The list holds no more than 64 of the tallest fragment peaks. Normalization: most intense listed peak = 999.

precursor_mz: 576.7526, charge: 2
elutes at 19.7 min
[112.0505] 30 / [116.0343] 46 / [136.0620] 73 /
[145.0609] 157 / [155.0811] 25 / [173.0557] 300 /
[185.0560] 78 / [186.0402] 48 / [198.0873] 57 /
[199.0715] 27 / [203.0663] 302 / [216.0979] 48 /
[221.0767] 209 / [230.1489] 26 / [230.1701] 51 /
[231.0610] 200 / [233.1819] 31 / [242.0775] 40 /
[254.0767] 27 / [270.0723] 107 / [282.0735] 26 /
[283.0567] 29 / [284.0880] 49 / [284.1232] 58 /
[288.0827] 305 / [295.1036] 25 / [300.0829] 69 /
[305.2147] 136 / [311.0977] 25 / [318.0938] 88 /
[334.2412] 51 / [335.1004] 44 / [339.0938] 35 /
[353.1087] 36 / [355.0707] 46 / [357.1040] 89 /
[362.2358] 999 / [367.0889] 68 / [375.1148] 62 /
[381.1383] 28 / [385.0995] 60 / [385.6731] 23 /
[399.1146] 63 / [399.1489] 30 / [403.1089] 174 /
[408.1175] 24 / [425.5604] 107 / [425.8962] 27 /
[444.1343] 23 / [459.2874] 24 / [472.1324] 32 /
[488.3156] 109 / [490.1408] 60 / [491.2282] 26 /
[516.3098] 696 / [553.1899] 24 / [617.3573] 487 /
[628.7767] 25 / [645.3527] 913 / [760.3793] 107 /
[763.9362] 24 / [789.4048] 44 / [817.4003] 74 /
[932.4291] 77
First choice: [TMTpro]-GPGEN[Deamidated]GDDS
Reliability: high, 99%
PTMs: a TMTpro tag on the N-terminus and deamidation on N5 | Elemental formula: C39[13C]7H70N10[15N]2O22 | Mass error: +0.3 ppm | Bonds covered: 7 of 8 | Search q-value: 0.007 | Protein: Twinfilin-2 (TWF2, Q6IBS0) | Position in protein: 341-349 | Taxon: Homo sapiens | Order not fixed by the main ion series: D8-S9
Marked peaks:
| m/z | ion |
|---|---|
| 145.0609 | int(N[Deamidated]G-CO) |
| 155.0811 | int(PG) |
| 173.0557 | int(N[Deamidated]G) |
| 203.0663 | y2-H2O+ |
| 221.0767 | y2+ |
| 231.0610 | int(DD) |
| 284.1232 | int(PGE) |
| 288.0827 | int(N[Deamidated]GD) |
| 305.2147 | intact tag |
| 318.0938 | y3-H2O+ |
| 334.2412 | a1+ |
| 362.2358 | b1+ |
| 375.1148 | y4-H2O+ |
| 399.1489 | int(PGEN[Deamidated]) |
| 403.1089 | int(N[Deamidated]GDD) |
| 459.2874 | b2+ |
| 488.3156 | a3+ |
| 490.1408 | y5-H2O+ |
| 516.3098 | b3+ |
| 617.3573 | a4+ |
| 645.3527 | b4+ |
| 760.3793 | b5+ |
| 789.4048 | a6+ |
| 817.4003 | b6+ |
| 932.4291 | b7+ |

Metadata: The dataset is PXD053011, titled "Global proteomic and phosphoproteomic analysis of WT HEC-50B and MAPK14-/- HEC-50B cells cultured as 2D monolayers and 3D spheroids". This one is from Homo sapiens. Sample conditions: strain: HEC-50B; material: cells; time: 12 days culture; extract: phosphopeptides (Fe-NTA enrichment); mixed conditions: wild type and MAPK14 knockout, 2D monolayer and 3D spheroid; fraction: 2. Enzymatic digestion was performed using trypsin. Peptides were fragmented with HCD and the spectra were recorded on Orbitrap Exploris 480.